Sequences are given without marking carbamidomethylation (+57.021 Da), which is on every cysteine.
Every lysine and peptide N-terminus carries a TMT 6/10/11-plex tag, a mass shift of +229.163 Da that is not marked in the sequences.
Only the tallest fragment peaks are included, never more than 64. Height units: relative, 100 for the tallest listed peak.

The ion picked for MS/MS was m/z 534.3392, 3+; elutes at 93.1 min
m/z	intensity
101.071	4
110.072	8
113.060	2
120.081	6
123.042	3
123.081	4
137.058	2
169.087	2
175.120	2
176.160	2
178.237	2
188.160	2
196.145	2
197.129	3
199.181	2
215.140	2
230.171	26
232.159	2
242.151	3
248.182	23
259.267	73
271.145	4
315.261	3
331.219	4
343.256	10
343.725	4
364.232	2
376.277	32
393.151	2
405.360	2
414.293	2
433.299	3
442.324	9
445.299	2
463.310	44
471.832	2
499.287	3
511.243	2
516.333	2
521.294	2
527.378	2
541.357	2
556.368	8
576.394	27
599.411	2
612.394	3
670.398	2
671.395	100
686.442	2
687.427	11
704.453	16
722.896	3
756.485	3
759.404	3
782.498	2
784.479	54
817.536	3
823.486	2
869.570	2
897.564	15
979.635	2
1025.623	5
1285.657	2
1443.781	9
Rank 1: LVNDLLQLSK (99%)
Molecular formula: C67[13C]8H131N15[15N]2O20
Precursor mass error: -0.5 ppm
Matched intensity: 65%
Species: Bacillus subtilis
Observed mass: 1599.996 Da
Order not fixed by the main ion series: none
Interpreted peaks:
101.071 Q immonium
230.171 intact tag
232.159 y2^2
242.151 int LQ
315.261 a1
343.256 b1
343.725 y4-18^2
376.277 y1
442.324 b2
445.299 y2-18
463.310 y2
556.368 b3
576.394 y3
671.395 b4
686.442 y4-18
687.427 y4-17
704.453 y4
756.485 a5
784.479 b5
817.536 y5
869.570 a6
897.564 b6
1025.623 b7

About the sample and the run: The sample material stems from Bacillus subtilis PY79. Recorded for this sample: strain: PY79; material: mature spores; extract: high pH reversed-phase peptide fraction; fraction: 7. Peptides were generated by digestion with trypsin. The instrument in this experiment was Orbitrap Fusion.